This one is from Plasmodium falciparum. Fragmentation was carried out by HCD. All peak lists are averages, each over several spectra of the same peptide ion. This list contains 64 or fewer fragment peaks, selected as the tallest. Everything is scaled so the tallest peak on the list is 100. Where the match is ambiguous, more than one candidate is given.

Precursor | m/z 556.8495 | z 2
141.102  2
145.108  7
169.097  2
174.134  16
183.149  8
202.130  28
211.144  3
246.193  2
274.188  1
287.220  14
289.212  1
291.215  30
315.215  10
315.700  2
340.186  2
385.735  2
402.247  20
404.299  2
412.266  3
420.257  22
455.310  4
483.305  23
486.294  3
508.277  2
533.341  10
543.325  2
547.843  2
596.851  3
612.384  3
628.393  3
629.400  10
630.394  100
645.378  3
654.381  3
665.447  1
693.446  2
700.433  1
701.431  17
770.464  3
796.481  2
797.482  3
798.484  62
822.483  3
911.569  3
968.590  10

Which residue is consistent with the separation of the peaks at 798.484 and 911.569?
A gap of 113.085 fits leucine or isoleucine (L/I), residue mass 113.084.

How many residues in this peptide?
The peptide has 8 residues.

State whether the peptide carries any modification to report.
Yes, the following: an iTRAQ 4-plex tag on the N-terminus and an iTRAQ 4-plex tag on K8.

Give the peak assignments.
291.215: y1; 420.257: y2; 533.341: y3; 630.394: y4; 315.700: y4²⁺; 701.431: y5; 798.484: y6; 911.569: y7; 202.130: b1; 315.215: b2; 412.266: b3; 483.305: b4; 693.446: b6; 822.483: b7; 274.188: y1-NH3; 402.247: y2-H2O; 612.384: y4-H2O; 174.134: a1; 287.220: a2; 455.310: a4; 665.447: a6; 547.843: precursor-H2O²⁺; 141.102: internal PA-CO; 169.097: internal PA; 183.149: internal LP-CO; 211.144: internal LP; 340.186: internal PIE; 508.277: internal PAPIE; 145.108: intact tag

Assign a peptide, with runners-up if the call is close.
1) [+144.1021]-GLPAPIEK[+144.1021]	99%

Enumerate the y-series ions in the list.
y1, y2, y3, y4, y5, y6 and y7.

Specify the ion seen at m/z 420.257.
The peak at m/z 420.257 is y2: the last 2 residues (EK), charge 1+.

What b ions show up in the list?
b1, b2, b3, b4, b6 and b7.